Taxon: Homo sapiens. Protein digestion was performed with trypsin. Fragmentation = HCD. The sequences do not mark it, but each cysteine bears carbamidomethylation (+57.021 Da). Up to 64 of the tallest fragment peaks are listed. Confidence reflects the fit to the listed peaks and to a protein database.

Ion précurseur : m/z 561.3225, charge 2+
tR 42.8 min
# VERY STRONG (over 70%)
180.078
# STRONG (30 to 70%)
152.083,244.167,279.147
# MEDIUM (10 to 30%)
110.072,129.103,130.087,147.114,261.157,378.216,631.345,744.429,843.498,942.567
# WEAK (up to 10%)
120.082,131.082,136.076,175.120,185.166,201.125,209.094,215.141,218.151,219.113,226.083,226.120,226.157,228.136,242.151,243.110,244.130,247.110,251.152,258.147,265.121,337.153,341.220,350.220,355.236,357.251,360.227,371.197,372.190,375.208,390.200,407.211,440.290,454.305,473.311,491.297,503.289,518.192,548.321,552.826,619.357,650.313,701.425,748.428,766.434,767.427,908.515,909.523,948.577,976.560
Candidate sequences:
1) (+42.01)-HVVLGAIENK (0.99)
Modified residues: acetylation on the N-terminus | Chemical formula: C50H84N14O15 | Precursor mass error: +5.7 ppm | Share of listed intensity explained: 75% | Bonds covered: 9 of 9 | From protein: N-alpha-acetyltransferase 10 (NAA10, P41227) | Residues: 170-179 | Taxon: Homo sapiens | Neutral mass: 1120.630 Da | Stretches of unproven order: none
Fragment matches:
* 180.078 = b1
* 279.147 = b2
* 152.083 = a1
* 129.103 = y1-H2O
* 843.498 = y8
* 378.216 = b3
* 942.567 = y9
* 110.072 = immonium H
* 631.345 = y6
* 744.429 = y7
* 147.114 = y1
* 261.157 = y2
* 130.087 = y1-NH3
* 390.200 = y3
* 491.297 = b4
* 619.357 = b6
* 548.321 = b5
* 372.190 = y3-H2O
* 251.152 = a2
* 503.289 = y4
* 341.220 = int(VLGA)
* 242.151 = int(LGA)
* 244.130 = y2-NH3
* 350.220 = a3
* 355.236 = int(LGAI)
* 371.197 = int(GAIE)